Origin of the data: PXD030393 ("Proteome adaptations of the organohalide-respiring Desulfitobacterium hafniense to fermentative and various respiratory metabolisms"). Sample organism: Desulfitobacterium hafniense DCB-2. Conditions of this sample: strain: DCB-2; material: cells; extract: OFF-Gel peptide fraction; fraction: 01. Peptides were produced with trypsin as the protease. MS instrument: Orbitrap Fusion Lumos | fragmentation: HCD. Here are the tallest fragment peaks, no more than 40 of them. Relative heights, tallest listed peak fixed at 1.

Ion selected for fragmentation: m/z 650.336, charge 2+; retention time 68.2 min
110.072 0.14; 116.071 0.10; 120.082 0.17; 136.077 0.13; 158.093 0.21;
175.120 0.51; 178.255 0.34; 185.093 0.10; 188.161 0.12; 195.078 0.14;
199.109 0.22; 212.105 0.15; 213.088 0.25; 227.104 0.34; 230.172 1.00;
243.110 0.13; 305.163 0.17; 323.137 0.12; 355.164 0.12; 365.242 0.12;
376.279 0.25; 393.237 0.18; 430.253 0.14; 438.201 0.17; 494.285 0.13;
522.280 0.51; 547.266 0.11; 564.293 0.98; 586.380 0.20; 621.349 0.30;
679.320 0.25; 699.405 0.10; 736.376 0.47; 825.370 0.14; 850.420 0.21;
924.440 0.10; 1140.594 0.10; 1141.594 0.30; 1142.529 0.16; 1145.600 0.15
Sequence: (tmt)-YEVN(deam)NQFR
Confidence: 0.99
Other possibilities: none
Elemental formula: C55[13C]4H87N14[15N]O18
Calculated monoisotopic mass: 1298.6458 Da
Intensity explained: 59%
Bond coverage: 6 of 7
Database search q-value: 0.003
Species: Desulfitobacterium hafniense
Residues whose order the peaks leave open: Q6-F7
Fragment assignments: 120.082 immonium F; 136.077 immonium Y; 158.093 y1-NH3; 175.120 y1; 230.172 cleaved tag; 243.110 int(NQ); 305.163 y2-NH3; 365.242 a1; 393.237 b1; 494.285 a2; 522.280 b2; 547.266 y4-NH3; 564.293 y4; 621.349 b3; 679.320 y5; 736.376 b4; 850.420 b5